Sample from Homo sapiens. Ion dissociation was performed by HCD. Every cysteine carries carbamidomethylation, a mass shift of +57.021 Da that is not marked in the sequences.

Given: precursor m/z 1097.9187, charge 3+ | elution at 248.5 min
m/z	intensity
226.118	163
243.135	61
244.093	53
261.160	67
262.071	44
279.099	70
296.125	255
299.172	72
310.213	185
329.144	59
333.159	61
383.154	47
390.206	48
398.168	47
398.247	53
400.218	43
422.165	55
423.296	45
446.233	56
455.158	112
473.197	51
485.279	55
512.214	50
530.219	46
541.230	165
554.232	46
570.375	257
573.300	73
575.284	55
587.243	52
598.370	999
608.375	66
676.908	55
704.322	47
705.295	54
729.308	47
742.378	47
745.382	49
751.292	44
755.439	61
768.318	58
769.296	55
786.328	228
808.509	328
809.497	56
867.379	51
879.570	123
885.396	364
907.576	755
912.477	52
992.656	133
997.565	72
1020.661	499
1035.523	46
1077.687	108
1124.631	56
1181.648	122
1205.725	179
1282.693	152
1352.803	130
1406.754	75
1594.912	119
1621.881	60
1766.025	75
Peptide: RIQSIPLVIGQFLEAVDQNTAIVGSTTGSNY, secure, 99%
Modified residues: none; Calculated mass: 3290.7147 Da; Mass error: +6.0 ppm; Bonds covered: 16 of 30; Protein: 26S proteasome regulatory subunit 6B (PSMC4, P43686); Location: 81-111; Species: Homo sapiens; Neutral mass: 3290.734 Da; Residues whose order the peaks leave open: R1-Q3, P6-L7, L13-E14, A15-I22, S25-T26, T27-G28, N30-Y31
Assignments: 243.135 = int(LE); 244.093 = int(DQ); 261.160 = int(FL); 279.099 = y(2)-NH3; 296.125 = y(2); 299.172 = int(IGQ); 310.213 = int(PLV); 333.159 = int(GQF); 383.154 = y(3); 390.206 = int(FLE); 398.247 = b(3); 400.218 = int(NTAI); 422.165 = y(4)-H2O; 423.296 = int(IPLV); 485.279 = b(4); 541.230 = y(5); 570.375 = a(5); 598.370 = b(5); 608.375 = int(PLVIGQ); 676.908 = b(12)²⁺; 729.308 = y(7); 768.318 = y(8)-H2O; 769.296 = y(8)-NH3; 786.328 = y(8); 808.509 = b(7); 867.379 = y(9)-H2O; 885.396 = y(9); 907.576 = b(8); 1020.661 = b(9); 1077.687 = b(10); 1205.725 = b(11); 1352.803 = b(12); 1594.912 = b(14)